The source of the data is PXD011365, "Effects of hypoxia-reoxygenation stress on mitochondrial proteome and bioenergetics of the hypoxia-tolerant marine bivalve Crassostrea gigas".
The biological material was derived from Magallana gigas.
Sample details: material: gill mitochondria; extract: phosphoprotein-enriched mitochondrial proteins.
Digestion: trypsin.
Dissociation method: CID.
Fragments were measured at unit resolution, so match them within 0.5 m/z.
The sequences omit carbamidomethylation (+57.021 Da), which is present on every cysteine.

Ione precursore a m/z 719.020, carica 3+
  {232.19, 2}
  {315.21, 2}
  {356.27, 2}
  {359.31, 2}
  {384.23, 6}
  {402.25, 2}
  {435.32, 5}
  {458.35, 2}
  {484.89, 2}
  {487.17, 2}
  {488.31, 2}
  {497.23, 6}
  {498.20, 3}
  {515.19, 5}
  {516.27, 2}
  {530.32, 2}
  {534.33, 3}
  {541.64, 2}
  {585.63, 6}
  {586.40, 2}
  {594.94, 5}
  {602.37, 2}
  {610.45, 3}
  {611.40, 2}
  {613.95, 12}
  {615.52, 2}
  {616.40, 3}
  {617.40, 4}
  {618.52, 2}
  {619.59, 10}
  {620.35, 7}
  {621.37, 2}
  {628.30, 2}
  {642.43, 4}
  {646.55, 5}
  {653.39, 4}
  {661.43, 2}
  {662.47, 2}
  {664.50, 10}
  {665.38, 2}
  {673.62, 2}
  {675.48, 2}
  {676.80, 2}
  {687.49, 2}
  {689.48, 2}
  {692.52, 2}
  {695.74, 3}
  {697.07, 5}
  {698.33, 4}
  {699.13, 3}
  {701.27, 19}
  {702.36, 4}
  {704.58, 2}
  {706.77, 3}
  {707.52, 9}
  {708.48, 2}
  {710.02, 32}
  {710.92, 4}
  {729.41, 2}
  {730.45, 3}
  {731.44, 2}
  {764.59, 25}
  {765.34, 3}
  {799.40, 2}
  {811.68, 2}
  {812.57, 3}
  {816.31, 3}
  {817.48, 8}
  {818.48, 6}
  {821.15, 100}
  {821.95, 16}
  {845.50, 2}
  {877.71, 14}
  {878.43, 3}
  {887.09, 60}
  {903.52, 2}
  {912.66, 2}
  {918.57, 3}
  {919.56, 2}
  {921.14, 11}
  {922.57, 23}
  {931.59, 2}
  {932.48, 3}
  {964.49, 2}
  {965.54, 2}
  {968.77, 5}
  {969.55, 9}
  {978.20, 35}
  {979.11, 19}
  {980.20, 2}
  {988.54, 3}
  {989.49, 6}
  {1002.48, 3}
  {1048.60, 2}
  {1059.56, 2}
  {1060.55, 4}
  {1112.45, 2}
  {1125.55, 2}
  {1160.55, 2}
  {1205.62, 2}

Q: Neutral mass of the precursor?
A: Multiplying (m/z − 1.00728) by 3 gives a neutral mass of 2154.038 Da.

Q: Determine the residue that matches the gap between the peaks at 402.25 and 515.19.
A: The gap equals 112.94 and corresponds to leucine or isoleucine (L/I), which has a residue mass of 113.08.

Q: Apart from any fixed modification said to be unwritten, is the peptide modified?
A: None to report.

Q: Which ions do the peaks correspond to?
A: b4-H2O at 384.23, b4 at 402.25, b5-H2O at 497.23, b5 at 515.19, b5+i at 516.27, y11²⁺ at 613.95, b6 at 628.30, y12²⁺ at 664.50, b7-NH3 at 698.33, y14²⁺ at 764.59, y15²⁺ at 821.15, y16²⁺ at 877.71, y17²⁺ at 921.14, y18²⁺ at 978.20

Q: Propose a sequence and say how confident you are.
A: AENSIISLTGSNPLHDEAMR
Confidence: very high

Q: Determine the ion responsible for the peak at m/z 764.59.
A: It is y14²⁺ at m/z 764.59: the last 14 residues (SLTGSNPLHDEAMR), charge 2+.